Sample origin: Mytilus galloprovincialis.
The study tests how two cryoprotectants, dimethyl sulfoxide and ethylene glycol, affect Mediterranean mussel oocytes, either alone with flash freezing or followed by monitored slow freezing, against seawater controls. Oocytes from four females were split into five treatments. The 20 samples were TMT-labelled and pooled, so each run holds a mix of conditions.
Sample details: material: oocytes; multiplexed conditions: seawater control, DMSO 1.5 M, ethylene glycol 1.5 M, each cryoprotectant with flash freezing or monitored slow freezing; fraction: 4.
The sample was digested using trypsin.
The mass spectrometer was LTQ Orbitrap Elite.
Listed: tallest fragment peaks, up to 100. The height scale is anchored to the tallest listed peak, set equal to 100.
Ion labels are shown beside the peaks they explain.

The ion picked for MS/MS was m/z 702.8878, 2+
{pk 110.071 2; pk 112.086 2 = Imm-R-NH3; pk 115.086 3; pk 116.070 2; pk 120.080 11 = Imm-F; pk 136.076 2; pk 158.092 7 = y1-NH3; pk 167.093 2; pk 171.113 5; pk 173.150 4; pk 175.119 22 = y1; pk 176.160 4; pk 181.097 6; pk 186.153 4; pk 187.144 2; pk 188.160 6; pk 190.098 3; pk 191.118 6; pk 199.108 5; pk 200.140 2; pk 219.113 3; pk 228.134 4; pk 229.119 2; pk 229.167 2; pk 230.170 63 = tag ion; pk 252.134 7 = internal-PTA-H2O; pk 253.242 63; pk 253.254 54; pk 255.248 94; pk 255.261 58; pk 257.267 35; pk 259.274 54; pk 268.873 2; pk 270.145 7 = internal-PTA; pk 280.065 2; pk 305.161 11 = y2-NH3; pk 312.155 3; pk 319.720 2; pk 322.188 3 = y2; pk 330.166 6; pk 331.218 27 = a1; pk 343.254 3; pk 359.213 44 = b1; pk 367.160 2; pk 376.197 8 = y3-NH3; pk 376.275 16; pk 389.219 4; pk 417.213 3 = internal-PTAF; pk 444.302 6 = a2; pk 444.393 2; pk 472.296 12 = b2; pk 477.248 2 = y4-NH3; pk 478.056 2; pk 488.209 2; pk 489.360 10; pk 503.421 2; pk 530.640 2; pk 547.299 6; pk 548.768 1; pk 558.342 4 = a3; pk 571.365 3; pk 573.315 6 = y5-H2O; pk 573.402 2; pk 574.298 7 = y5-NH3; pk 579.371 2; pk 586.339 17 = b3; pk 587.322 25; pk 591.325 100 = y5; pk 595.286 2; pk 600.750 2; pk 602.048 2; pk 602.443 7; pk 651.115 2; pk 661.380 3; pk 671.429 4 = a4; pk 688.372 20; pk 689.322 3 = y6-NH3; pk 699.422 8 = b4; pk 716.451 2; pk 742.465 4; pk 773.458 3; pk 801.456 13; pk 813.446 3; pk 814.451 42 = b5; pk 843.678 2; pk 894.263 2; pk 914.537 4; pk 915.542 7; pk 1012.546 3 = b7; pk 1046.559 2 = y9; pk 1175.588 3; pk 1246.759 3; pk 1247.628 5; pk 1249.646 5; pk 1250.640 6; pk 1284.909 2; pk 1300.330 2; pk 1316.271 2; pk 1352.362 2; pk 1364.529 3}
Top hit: (tmt)-ELNLDPTAFR (secure)
Mods: a TMT 6/10/11-plex tag on the N-terminus
Formula: C60[13C]4H102N15[15N]O19
Monoisotopic mass: 1403.7612 Da
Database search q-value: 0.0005
Neutral mass: 1403.761 Da